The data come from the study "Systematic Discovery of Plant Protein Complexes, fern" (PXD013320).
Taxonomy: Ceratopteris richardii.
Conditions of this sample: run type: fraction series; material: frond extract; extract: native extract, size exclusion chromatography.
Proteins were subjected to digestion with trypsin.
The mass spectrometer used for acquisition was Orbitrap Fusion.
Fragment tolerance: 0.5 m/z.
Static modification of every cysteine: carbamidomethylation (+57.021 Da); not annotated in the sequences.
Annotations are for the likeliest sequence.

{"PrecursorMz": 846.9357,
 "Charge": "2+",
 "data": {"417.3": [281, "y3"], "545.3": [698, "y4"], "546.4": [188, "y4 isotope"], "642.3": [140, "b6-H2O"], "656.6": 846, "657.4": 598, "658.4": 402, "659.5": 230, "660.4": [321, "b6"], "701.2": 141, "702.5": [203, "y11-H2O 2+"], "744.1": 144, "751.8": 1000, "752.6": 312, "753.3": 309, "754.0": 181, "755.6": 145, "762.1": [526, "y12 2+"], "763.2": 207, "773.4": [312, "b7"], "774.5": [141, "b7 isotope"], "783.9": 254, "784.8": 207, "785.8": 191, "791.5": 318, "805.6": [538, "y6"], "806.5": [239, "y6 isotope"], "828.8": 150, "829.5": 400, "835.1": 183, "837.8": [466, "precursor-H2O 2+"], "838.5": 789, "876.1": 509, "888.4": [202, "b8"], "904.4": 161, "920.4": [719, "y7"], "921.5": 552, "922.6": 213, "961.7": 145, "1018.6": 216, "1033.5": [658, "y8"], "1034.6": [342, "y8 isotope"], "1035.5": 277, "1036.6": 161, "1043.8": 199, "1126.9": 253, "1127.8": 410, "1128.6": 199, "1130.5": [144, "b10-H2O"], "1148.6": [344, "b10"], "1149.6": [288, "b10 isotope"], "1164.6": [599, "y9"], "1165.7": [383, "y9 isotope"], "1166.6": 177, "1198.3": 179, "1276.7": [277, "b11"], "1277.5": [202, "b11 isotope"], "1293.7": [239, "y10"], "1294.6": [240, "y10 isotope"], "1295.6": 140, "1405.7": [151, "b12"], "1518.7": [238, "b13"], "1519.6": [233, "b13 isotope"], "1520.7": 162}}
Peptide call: VATQEMLDFLQELR, probability 99%
Calculated mass: 1691.8553 Da
Precursor error: +0.9 ppm
Intensity explained: 46%
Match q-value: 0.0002
From protein: Phosphomannomutase (KP509_29G040100, A0A8T2R658)
Neutral mass: 1691.857 Da